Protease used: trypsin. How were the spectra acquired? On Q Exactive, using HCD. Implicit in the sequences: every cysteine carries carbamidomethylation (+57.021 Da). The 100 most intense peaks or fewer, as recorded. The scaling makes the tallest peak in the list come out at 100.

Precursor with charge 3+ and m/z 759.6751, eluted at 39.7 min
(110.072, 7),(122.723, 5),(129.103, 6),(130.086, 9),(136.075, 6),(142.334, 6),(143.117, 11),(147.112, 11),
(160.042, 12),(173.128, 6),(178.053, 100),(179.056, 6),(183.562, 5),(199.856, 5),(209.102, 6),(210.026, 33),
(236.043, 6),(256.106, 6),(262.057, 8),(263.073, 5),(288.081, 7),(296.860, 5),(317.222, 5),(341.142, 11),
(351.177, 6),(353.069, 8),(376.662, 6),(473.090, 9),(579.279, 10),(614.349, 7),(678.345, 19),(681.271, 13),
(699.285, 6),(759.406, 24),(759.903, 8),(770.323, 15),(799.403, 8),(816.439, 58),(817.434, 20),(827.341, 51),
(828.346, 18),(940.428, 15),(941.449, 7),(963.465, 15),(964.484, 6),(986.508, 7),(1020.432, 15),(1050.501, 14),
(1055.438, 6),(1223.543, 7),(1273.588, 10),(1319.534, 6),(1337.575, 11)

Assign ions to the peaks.
147.112 (y(1) +K) | 317.222 (y(3) +AV) | 579.279 (y(5) +DM(+15.99)) | 678.345 (y(6) +V) | 963.465 (y(9) +GDI) | 1050.501 (y(10) +S) | 1337.575 (y(13) +DGD) | 209.102 (b(2) +HA) | 351.177 (b(4) +AA) | 256.106 (b(5) 2+ +C) | 699.285 (b(7) +ST) | 770.323 (b(8) +A) | 827.341 (b(9) +G) | 940.428 (b(10) +I) | 1055.438 (b(11) +D) | 129.103 (y(1)-H2O) | 130.086 (y(1)-NH3) | 614.349 (y(6)-CH4SO) | 986.508 (y(10)-CH4SO) | 1273.588 (y(13)-CH4SO) | 681.271 (b(7)-H2O) | 341.142 (b(7)-H2O 2+) | 376.662 (b(8)-H2O 2+) | 288.081 (DGD internal) | 110.072 (imm. H) | 828.346 (b(9) isotope)

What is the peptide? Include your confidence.
HAAACSTAGIDGDSGDIVDM(+15.99)AVK
Reliability: 99%
Could also be: nothing close

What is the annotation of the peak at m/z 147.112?
m/z 147.112 is labelled y(1), which refers to the last residue (K), charge 1+.

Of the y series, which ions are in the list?
y1, y3, y5, y6, y9, y10 and y13.

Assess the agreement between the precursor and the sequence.
Calculated m/z 759.6756 implies an error of -0.6 ppm.

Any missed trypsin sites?
Zero.